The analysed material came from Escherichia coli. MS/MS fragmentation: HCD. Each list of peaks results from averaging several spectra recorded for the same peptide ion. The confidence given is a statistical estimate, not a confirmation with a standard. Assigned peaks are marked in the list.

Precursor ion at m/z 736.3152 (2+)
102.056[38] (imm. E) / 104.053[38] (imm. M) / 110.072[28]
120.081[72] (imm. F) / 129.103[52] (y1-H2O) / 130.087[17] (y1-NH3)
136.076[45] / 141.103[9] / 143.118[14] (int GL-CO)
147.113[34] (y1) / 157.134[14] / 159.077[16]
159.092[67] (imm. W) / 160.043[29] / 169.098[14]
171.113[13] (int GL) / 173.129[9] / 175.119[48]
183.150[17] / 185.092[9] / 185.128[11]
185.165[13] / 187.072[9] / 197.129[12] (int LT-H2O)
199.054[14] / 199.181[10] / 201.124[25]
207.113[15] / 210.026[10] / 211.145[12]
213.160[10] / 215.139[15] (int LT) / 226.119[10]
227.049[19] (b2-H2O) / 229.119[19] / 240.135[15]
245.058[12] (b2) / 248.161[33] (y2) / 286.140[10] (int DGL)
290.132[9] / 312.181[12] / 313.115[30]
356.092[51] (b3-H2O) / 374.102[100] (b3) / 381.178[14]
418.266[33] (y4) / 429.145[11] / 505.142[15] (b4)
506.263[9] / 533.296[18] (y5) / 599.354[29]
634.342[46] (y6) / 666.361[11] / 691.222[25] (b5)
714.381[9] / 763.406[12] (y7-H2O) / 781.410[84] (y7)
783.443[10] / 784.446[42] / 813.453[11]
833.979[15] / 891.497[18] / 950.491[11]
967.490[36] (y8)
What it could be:
1. C(+39.99)TEMWFTDGLTK (very high)
Theoretical neutral mass: 1470.6159 Da; Matched intensity: 57%; Bond coverage: 9 of 11; Source protein: Peptidyl-tRNA hydrolase (pth, P0A7D1); Residues: 172-183; Protein's organism: Escherichia coli